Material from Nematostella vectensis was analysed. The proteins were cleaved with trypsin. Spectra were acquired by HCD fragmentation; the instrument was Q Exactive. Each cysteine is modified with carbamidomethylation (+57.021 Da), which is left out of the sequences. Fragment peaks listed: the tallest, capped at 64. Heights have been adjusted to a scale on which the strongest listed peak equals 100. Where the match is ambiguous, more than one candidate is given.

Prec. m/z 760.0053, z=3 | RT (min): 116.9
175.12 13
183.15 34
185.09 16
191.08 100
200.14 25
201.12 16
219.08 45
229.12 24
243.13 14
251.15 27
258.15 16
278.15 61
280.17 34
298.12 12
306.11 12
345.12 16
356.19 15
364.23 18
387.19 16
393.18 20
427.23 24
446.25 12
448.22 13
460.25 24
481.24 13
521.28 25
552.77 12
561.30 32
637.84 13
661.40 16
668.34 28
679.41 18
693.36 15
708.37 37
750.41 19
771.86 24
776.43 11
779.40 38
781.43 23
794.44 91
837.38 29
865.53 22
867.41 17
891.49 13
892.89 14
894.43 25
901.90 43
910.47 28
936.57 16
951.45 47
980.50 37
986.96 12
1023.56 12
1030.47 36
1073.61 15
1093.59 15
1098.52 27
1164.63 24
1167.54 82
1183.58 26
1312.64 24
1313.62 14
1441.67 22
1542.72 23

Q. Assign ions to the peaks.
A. 278.15 (y2) | 393.18 (y3) | 521.28 (y4) | 668.34 (y5) | 781.43 (y6) | 910.47 (y7) | 1023.56 (y8) | 1183.58 (y9) | 1312.64 (y10) | 1441.67 (y11) | 1542.72 (y12) | 771.86 (y12^2) | 837.38 (y13^2) | 901.90 (y14^2) | 986.96 (y16^2) | 1030.47 (y17^2) | 219.08 (b2) | 306.11 (b3) | 345.12 (b4-18) | 191.08 (a2) | 258.15 (SGI internal) | 387.19 (SGIE internal)

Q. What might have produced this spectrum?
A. SMSGIEMTEECIELFKDMK (99%)

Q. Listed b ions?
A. b2 and b3.

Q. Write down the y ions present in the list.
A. y2, y3, y4, y5, y6, y7, y8, y9, y10, y11, y12, y13, y14, y16 and y17.